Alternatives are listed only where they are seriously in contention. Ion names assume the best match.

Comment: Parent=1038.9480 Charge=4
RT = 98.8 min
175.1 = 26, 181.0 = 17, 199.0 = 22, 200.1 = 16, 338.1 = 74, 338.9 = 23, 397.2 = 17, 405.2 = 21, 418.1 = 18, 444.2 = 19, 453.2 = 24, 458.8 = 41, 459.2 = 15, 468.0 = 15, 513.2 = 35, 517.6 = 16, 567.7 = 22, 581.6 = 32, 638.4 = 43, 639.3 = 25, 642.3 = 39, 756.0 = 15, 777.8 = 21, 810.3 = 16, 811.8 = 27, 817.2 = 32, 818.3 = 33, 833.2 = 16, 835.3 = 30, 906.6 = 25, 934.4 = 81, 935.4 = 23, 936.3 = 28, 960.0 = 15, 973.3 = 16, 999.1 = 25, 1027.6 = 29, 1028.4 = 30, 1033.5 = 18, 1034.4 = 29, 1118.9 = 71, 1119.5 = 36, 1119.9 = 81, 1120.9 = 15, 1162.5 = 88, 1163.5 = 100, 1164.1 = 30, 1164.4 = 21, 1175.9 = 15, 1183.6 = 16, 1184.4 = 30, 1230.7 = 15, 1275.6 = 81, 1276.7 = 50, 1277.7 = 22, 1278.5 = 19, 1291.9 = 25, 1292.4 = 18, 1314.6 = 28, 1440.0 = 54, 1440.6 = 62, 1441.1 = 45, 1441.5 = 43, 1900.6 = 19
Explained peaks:
175.1  y1
338.1  y2
418.1  b8^2
453.2  y3
468.0  b9^2
517.6  b10^2
581.6  y4 or b11^2
638.4  y5
810.3  y7
818.3  b8-17
835.3  b8
906.6  y15^2
934.4  b9
935.4  b9 isotope
973.3  y8
1033.5  b10
1034.4  p-18^4
1118.9  y20^2
1162.5  b11
1183.6  y21^2
1275.6  b12
1276.7  b12 isotope
1440.0  y26^2
Likeliest peptide: RC[Carbamidomethyl]SETGGSVVELPTVSQEPSGPSDSETDC[Carbamidomethyl]MYGN[Deamidated]GKDYR (prob. 0.80)

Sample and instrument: The sample comes from Mus musculus. The digestion used trypsin. Fragment m/z values are accurate only to about 0.5.